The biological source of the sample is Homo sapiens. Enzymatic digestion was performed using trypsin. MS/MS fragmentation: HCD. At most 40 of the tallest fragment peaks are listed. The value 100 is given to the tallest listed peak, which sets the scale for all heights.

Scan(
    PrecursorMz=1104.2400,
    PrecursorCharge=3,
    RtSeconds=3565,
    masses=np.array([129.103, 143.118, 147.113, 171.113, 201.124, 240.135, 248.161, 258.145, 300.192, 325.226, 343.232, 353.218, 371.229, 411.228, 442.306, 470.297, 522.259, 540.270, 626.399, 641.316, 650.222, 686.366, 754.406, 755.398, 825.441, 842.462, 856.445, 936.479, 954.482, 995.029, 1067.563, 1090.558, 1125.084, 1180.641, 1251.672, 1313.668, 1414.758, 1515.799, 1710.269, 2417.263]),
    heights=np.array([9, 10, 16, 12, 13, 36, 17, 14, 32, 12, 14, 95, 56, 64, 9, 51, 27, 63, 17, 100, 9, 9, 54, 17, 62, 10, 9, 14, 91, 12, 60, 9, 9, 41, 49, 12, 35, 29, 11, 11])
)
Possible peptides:
1. RAVSLVTDSTSTFLSQ[+0.9840]TTYALIEAITEYTK (confidence 0.80)
2. RAVSLVTDSTSTFLSQTTYALIEAITEYTK with an M+1 precursor (confidence 0.15)
The 1 Da shift has two readings: isotope or deamidation.
Protein match: Diablo IAP-binding mitochondrial protein (DIABLO, Q9NR28)
Position in protein: 76-105
Taxon: Homo sapiens
What each peak is, taking the likeliest candidate: 147.11 = y1; 248.16 = y2; 411.23 = y3; 540.27 = y4; 641.32 = y5; 754.41 = y6; 825.44 = y7; 954.48 = y8; 1067.56 = y9; 1180.64 = y10; 1251.67 = y11; 1414.76 = y12; 1515.80 = y13; 626.40 = b6; 842.46 = b8; 129.10 = y1-H2O; 522.26 = y4-H2O; 936.48 = y8-H2O; 143.12 = int(AV-CO); 171.11 = int(AV); 201.12 = int(SL); 240.14 = int(AVS-H2O); 258.15 = int(AVS); 300.19 = int(VSL); 371.23 = int(AVSL)